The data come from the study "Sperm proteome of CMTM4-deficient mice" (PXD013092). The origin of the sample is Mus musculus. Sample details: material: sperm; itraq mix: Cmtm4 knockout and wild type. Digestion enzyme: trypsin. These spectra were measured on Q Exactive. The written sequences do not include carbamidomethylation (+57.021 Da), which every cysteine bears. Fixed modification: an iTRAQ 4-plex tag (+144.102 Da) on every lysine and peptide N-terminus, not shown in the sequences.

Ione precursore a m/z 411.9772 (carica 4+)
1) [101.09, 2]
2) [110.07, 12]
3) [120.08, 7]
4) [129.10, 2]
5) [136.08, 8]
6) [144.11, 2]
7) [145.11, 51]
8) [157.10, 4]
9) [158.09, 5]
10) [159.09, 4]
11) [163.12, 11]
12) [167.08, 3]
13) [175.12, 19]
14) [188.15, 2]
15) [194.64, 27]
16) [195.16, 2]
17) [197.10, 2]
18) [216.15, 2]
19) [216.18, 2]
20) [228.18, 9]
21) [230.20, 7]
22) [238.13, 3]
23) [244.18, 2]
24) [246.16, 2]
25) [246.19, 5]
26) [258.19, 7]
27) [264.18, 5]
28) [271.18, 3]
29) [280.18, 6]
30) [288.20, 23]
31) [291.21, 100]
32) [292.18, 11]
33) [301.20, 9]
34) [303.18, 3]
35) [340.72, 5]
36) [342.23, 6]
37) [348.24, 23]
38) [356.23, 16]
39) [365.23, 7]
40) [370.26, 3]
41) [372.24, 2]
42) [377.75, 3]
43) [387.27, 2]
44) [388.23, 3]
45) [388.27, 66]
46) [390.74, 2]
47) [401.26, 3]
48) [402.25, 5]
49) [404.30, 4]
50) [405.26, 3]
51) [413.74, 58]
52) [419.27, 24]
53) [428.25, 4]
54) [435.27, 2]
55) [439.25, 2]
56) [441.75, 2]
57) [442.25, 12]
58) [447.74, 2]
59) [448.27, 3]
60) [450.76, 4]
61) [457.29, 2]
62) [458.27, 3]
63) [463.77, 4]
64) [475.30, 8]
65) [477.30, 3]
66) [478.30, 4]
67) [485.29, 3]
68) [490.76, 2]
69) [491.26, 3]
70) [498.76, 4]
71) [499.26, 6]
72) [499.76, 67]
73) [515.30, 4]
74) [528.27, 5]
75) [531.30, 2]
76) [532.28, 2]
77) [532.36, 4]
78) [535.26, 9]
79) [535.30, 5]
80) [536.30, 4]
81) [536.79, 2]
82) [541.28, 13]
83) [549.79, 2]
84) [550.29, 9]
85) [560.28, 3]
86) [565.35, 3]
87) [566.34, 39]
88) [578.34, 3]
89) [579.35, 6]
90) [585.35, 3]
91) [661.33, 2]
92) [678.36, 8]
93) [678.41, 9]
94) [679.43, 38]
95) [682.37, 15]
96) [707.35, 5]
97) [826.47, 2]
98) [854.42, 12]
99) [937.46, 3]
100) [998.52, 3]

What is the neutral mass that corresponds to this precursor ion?
The value is 1643.880 Da, the product of (m/z − 1.00728) and 4.

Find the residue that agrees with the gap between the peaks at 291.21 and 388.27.
Subtraction gives 97.06, which matches the residue mass of proline (P) (97.05).

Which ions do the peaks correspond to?
Imm-F = 120.08 | cleaved tag = 145.11 | y2²⁺ = 194.64 | a1 = 264.18 | y1 = 291.21 | b1 = 292.18 | b3²⁺ = 356.23 | y2-H2O = 370.26 | int. KN[Deamidated] = 388.23 | y2 = 388.27 | b4²⁺ = 413.74 | b2 = 439.25 | b5²⁺ = 442.25 | y3-H2O = 457.29 | y3-NH3 = 458.27 | y3 = 475.30 | b6-H2O²⁺ = 490.76 | b6²⁺ = 499.76 | int. FKN[Deamidated] = 535.30 | b7-H2O²⁺ = 541.28 | b7²⁺ = 550.29 | int. KN[Deamidated]GD = 560.28 | b4 = 826.47 | b6 = 998.52

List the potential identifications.
FFKN[Deamidated]GDTASPK, probability 99%

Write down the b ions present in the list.
b1, b2, b3, b4, b5, b6 and b7.

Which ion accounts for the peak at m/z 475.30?
The m/z 475.30 peak is y3, meaning the last 3 residues (SPK), charge 1+.